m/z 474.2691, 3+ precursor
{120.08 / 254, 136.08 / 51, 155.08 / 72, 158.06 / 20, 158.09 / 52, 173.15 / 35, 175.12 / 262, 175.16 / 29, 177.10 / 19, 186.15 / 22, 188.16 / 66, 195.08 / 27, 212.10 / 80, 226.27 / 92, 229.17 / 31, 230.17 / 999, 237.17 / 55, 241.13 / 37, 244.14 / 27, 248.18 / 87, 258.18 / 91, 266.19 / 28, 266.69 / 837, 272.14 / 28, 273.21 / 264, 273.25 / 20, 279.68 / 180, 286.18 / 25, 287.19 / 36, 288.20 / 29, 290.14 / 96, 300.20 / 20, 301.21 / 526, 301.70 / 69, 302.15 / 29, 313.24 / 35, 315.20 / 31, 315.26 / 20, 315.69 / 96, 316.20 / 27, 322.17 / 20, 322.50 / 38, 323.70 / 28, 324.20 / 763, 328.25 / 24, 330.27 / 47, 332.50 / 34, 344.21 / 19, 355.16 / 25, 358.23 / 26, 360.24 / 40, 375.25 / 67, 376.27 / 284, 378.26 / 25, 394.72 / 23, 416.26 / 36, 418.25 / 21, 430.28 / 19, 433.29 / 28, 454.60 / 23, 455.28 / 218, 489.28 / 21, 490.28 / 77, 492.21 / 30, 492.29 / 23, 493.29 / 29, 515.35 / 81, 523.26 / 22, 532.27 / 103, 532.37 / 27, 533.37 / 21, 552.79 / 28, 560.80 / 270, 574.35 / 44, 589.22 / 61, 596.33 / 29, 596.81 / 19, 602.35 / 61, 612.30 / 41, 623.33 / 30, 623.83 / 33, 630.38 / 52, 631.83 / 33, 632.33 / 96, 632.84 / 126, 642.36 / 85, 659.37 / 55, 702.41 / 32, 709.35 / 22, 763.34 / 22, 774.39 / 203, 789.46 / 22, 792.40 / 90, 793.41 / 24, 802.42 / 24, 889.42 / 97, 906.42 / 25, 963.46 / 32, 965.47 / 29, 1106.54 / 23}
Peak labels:
376.27 → y1 +K[TMT6plex]
532.37 → y2 +R
266.69 → y2++
324.20 → y3++ +N[Deamidated]
560.80 → y8++
301.21 → b1 +[TMT6plex]-A
455.28 → b3 +PG
602.35 → b4 +F
659.37 → b5 +G
774.39 → b6 +D
889.42 → b7 +N[Deamidated]
523.26 → b8++ +R
515.35 → y2-NH3
258.18 → y2-NH3++
630.38 → y3-NH3
315.69 → y3-NH3++
802.42 → y5-NH3
273.21 → a1
574.35 → a4
155.08 → int. PG
272.14 → int. N[Deamidated]R
302.15 → int. PGF
589.22 → int. PGFGDN[Deamidated]
120.08 → imm F
230.17 → tag ion
Match: [TMT6plex]-APGFGDN[Deamidated]RK[TMT6plex] [0.99]
Modified residues: a TMT 6/10/11-plex tag on the N-terminus, deamidation on N7 and a TMT 6/10/11-plex tag on K9; Formula: C57[13C]8H103N15[15N]2O18; Precursor error: -1.5 ppm; Taxon: Homo sapiens; Neutral mass: 1419.785 Da; Order taken from the database: P2-G3

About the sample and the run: Derived from Homo sapiens. Experimental condition: strain: SaOS-2; material: osteosarcoma cells; tmt mix: MST4 overexpression and empty vector control, three replicates each. Digested with trypsin. Which instrument and fragmentation? Orbitrap Fusion and HCD.